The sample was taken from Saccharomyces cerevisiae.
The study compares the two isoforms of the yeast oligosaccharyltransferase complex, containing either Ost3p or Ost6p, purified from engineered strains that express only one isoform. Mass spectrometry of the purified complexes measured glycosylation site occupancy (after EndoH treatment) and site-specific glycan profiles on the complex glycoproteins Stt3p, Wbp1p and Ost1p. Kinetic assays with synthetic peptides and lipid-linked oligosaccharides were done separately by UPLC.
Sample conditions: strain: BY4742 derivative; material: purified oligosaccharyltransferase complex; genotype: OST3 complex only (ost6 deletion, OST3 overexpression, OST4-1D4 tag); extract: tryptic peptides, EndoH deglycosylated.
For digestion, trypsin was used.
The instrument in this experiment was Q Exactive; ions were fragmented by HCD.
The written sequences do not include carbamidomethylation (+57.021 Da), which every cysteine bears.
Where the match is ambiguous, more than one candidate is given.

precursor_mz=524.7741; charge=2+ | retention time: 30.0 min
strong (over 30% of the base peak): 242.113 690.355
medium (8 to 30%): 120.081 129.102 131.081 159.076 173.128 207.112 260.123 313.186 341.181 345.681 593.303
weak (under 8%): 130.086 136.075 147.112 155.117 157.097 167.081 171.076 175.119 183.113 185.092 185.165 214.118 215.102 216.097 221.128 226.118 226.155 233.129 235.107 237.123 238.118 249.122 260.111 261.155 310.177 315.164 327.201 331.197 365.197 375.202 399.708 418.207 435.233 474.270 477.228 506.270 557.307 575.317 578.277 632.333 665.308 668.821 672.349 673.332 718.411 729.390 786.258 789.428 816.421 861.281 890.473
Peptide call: SATVPSAPYR (prob. 0.99)
Modifications: none | Calculated monoisotopic mass: 1047.5349 Da | Matched intensity: 65% | Bond coverage: 7 of 9 | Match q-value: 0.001 | Organism: Saccharomyces cerevisiae | Termini: one end was not made by the enzyme
Peak annotations: 175.119: y1+, 435.233: y3+, 506.270: y4+, 593.303: y5+, 690.355: y6+, 345.681: y6++, 789.428: y7+, 890.473: y8+, 159.076: b2+, 260.123: b3+, 418.207: y3-NH3+, 672.349: y6-H2O+, 673.332: y6-NH3+, 242.113: b3-H2O+, 341.181: b4-H2O+, 131.081: a2+, 157.097: int. PS-CO, 167.081: int. PS-H2O, 185.092: int. PS, 136.075: immonium Y